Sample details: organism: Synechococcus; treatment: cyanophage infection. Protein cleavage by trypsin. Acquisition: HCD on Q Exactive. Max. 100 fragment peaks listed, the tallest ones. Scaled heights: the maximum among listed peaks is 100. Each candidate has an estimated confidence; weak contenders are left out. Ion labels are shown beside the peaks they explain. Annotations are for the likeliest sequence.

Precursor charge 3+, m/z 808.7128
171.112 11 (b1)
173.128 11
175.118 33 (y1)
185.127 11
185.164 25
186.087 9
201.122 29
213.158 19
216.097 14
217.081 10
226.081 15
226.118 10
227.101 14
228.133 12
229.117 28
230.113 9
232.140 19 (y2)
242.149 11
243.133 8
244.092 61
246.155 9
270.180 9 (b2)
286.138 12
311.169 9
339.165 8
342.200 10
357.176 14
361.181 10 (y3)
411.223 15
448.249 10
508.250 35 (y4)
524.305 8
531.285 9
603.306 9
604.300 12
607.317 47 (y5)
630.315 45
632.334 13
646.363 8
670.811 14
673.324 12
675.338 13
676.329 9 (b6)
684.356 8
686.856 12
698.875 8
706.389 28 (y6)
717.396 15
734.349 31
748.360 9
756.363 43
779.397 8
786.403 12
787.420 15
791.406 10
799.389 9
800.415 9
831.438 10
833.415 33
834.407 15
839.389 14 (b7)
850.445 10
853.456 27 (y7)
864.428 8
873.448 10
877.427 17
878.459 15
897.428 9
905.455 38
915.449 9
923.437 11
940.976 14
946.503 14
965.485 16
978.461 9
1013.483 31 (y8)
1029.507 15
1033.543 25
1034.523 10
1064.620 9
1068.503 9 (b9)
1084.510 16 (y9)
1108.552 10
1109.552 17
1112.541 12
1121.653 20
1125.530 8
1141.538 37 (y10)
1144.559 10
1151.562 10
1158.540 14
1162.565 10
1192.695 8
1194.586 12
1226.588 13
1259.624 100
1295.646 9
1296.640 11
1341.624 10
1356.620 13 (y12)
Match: [+57.0215]-IVGYDAYTQSQGAC[+57.0215]FVVFEGR [30%]; alternatively IVGYD[+57.0215]AYTQSQGAC[+57.0215]FVVFEGR [30%]
Precursor neutral mass: 2423.117 Da